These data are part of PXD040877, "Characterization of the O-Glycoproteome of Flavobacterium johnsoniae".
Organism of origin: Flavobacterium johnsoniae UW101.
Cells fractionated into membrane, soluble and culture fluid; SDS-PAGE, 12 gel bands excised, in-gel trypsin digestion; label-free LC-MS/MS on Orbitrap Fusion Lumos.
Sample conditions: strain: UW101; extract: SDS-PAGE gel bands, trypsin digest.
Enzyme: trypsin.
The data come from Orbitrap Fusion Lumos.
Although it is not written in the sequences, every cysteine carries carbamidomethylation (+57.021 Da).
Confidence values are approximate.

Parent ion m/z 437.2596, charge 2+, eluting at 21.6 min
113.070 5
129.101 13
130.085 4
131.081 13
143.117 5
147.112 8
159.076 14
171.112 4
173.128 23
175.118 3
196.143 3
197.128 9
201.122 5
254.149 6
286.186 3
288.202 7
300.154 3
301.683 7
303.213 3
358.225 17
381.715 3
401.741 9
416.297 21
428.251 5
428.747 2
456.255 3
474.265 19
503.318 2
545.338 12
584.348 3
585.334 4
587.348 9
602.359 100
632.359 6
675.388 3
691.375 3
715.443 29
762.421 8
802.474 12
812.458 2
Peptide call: ASLGEIRK
Probability: 0.99
Chemical formula: C37H68N12O12 | Bonds covered: 7 of 7 | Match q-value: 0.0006 | Protein match: Gingipain domain-containing protein (Fjoh_1556, A5FJM8) | Residues: 495-502 | Measured neutral mass: 872.505 Da
Fragment matches: y1 at 147.11, y2 at 303.21, y3 at 416.30, y4 at 545.34, y5 at 602.36, y5^2 at 301.68, y6 at 715.44, y6^2 at 358.23, y7 at 802.47, y7^2 at 401.74, b2 at 159.08, y1-18 at 129.10, y1-17 at 130.09, y2-17 at 286.19, y5-18 at 584.35, y5-17 at 585.33, b3-18 at 254.15, a2 at 131.08, precursor-18^2 at 428.25, precursor-17^2 at 428.75, LG-28 internal at 143.12, LG internal at 171.11, SL-28 internal at 173.13, SL internal at 201.12, LGE internal at 300.15, GEIR internal at 456.26